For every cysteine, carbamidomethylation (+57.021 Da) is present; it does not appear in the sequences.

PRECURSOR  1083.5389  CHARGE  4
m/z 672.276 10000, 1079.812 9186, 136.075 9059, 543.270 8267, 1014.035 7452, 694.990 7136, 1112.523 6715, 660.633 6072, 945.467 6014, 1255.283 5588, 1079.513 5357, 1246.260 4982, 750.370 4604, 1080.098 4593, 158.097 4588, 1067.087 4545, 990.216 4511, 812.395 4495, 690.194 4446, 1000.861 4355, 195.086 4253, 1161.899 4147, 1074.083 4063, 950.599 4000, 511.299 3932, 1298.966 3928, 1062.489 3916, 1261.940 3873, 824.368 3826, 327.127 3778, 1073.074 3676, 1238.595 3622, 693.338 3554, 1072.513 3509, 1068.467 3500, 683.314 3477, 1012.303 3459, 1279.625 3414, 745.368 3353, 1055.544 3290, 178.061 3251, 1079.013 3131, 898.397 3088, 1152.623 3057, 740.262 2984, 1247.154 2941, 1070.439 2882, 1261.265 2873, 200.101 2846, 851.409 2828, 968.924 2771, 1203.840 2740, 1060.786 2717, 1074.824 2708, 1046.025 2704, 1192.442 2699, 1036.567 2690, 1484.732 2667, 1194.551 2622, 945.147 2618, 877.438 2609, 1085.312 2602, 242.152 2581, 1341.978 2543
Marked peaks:
m/z 877.438: y6
m/z 543.270: y8^2
m/z 750.370: y11^2
m/z 1341.978: y35^3
m/z 195.086: b2
m/z 851.409: b8
m/z 672.276: b12^2
m/z 1112.523: b21^2
m/z 1046.025: y17-17^2
m/z 136.075: imm Y
Possible identities:
* GHLQIAACPNQDPLQGTTGLIPLLGIDVWEHAYYLQYK, carrying a potassium ion in place of a proton (+37.956 Da) at an undetermined site | tentative
Precursor neutral mass: 4330.126 Da

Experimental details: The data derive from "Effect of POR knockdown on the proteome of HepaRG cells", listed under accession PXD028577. In terms of species, the sample is from Homo sapiens. Enzyme: trypsin. The spectra were recorded on 6550 iFunnel Q-TOF LC/MS.